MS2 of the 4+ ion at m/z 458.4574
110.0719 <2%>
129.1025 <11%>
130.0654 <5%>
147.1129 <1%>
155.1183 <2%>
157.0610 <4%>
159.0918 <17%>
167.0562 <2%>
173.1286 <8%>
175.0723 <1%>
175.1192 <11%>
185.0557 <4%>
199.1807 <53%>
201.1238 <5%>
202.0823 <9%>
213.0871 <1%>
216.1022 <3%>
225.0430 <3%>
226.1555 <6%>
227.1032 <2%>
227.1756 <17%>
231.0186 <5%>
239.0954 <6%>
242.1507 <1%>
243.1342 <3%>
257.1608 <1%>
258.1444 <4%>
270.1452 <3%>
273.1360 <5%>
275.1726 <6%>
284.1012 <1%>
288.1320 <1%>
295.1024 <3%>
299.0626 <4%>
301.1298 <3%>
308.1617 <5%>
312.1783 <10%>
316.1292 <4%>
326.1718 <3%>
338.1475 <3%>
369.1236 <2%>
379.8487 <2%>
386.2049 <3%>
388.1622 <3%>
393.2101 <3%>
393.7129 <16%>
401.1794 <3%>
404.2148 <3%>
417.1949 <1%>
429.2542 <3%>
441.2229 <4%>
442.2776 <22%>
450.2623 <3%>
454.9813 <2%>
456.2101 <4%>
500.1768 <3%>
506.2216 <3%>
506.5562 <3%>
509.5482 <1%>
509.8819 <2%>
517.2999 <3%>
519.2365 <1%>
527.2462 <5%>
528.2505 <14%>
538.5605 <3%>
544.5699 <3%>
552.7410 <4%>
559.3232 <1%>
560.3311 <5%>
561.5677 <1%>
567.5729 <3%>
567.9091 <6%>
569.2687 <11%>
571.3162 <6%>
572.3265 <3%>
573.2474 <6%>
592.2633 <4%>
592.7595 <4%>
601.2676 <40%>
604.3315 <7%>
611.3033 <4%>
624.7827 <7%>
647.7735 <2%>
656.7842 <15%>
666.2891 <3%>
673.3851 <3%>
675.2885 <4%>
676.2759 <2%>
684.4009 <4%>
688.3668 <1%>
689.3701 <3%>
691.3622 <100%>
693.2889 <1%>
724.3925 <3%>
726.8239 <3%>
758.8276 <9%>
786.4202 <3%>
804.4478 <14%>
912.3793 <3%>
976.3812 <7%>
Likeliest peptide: LSNWEPKDDAM(+15.99)SEHR
Match confidence: near certain, 99%
Lower-ranked matches: none
Molecular formula: C76H115N23O28S; Calculated mass: 1829.8003 Da; Share of listed intensity explained: 31%; Bond coverage: 11 of 14; From protein: Baculoviral IAP repeat-containing protein 2 (BIRC2, Q13490); Residues: 227-241; Organism: Homo sapiens; Order not shown by the fragments: W4-E5, D8-A10
Fragment assignments: imm(H) 110.0719, imm(W) 159.0918, a(2) 173.1286, y(1) 175.1192, b(2) 201.1238, y(2) 312.1783, y(5)++ 338.1475, internal SNW 388.1622, y(10)+++ 401.1794, y(3) 441.2229, internal PKDD 456.2101, y(12)+++ 506.2216, y(12)+++ M+1 506.5562, internal PKDDA 527.2462, y(4) 528.2505, y(9)++ 552.7410, y(10)-CH4SO++ 569.2687, y(14)+++ 573.2474, y(10)-H2O++ 592.2633, y(10)-NH3++ 592.7595, y(10)++ 601.2676, y(11)-H2O++ 656.7842, y(5) 675.2885, y(12)++ 758.8276, y(8)-CH4SO 912.3793, y(8) 976.3812

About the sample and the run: The sample comes from Homo sapiens. Peptides were generated by digestion with trypsin. These are HCD spectra.